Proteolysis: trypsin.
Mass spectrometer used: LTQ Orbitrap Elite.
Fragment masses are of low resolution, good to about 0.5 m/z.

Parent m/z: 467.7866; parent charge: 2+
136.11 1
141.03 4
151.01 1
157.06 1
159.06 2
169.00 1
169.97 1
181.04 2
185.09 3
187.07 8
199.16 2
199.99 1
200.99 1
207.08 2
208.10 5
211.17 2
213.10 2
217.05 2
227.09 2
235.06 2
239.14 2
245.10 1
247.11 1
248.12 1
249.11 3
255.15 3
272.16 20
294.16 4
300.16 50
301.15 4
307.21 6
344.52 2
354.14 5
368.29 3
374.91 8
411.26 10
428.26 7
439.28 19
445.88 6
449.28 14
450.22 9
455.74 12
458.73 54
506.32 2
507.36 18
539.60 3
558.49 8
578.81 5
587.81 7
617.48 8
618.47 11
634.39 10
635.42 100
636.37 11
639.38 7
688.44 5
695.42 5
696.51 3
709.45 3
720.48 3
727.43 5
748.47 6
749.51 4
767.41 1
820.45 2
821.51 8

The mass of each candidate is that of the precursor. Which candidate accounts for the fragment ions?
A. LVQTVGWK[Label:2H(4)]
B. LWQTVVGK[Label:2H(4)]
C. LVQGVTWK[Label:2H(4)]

Answer: B
Matches among the b and y ions: 5 for A, 10 for B and 4 for C.

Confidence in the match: 0.99
Peak identities: 208.10 = y(2) +GK[Label:2H(4)] | 307.21 = y(3) +V | 507.36 = y(5) +TV | 635.42 = y(6) +Q | 821.51 = y(7) +W | 300.16 = b(2) +LW | 428.26 = b(3) +Q | 727.43 = b(6) +TVV | 617.48 = y(6)-H2O | 618.47 = y(6)-NH3 | 411.26 = b(3)-NH3 | 709.45 = b(6)-H2O | 272.16 = a(2) | 458.73 = parent-H2O²⁺ | 636.37 = y(6) isotope